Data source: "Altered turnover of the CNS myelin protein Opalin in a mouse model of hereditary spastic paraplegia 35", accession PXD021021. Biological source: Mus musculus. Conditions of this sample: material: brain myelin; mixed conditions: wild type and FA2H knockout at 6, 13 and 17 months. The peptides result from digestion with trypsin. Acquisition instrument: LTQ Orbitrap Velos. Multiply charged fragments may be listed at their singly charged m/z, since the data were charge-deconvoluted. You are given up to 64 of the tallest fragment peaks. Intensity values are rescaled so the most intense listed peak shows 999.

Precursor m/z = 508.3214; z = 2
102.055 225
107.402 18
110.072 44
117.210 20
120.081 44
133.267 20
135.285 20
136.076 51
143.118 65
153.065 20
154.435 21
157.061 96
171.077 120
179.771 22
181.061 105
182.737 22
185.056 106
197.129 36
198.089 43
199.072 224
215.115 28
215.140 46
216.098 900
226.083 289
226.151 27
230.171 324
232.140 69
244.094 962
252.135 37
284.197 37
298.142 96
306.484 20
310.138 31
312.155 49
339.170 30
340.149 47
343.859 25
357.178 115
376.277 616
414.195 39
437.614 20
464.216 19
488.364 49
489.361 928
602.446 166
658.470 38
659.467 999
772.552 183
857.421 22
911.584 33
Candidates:
- NEIGILK(+229.16) [98%]
Calculated mass: 1014.6276 Da | Error: +0.6 ppm | Organism: Mus musculus | Precursor neutral mass: 1014.628 Da | Stretches of unproven order: N1-E2
Peak annotations:
102.055 225 Imm-E
107.402 18 n/a
110.072 44 n/a
117.210 20 n/a
120.081 44 n/a
133.267 20 n/a
135.285 20 n/a
136.076 51 n/a
143.118 65 n/a
153.065 20 n/a
154.435 21 n/a
157.061 96 n/a
171.077 120 n/a
179.771 22 n/a
181.061 105 n/a
182.737 22 n/a
185.056 106 n/a
197.129 36 n/a
198.089 43 n/a
199.072 224 n/a
215.115 28 n/a
215.140 46 n/a
216.098 900 a2
226.083 289 b2-H2O
226.151 27 n/a
230.171 324 cleaved tag
232.140 69 n/a
244.094 962 b2
252.135 37 n/a
284.197 37 int. IGI
298.142 96 n/a
306.484 20 n/a
310.138 31 n/a
312.155 49 n/a
339.170 30 b3-H2O
340.149 47 b3-NH3
343.859 25 n/a
357.178 115 b3
376.277 616 y1
414.195 39 b4
437.614 20 n/a
464.216 19 n/a
488.364 49 n/a
489.361 928 y2
602.446 166 y3
658.470 38 n/a
659.467 999 y4
772.552 183 y5
857.421 22 n/a
911.584 33 n/a